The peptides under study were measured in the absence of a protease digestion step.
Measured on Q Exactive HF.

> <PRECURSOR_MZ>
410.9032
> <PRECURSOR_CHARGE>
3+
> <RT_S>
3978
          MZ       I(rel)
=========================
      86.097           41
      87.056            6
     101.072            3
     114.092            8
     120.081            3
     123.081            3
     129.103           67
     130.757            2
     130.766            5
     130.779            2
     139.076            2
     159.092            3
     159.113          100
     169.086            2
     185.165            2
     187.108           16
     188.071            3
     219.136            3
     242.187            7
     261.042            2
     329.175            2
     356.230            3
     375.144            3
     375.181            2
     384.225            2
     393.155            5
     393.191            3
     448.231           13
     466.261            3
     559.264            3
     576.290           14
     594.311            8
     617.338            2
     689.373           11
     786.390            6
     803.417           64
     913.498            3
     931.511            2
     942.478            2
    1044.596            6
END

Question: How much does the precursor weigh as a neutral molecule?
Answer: Mass (neutral) 1229.688 Da, computed as (m/z − 1.00728) × 3.

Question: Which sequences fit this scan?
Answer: SVIKNLQSRW
How sure: near certain

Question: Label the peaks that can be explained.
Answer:
y3 448.231
y4 576.290
y5 689.373
y6 803.417
y7 931.511
y7++ 466.261
y8 1044.596
b2 187.108
y4-NH3 559.264
y6-NH3 786.390
y7-H2O 913.498
a2 159.113
internal IK 242.187
internal IKN 356.230
Imm-L/I 86.097
Imm-N 87.056
Imm-Q 101.072
Imm-W 159.092

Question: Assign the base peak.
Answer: The m/z 159.113 peak is a2, meaning the first 2 residues (SV), charge 1+, minus CO.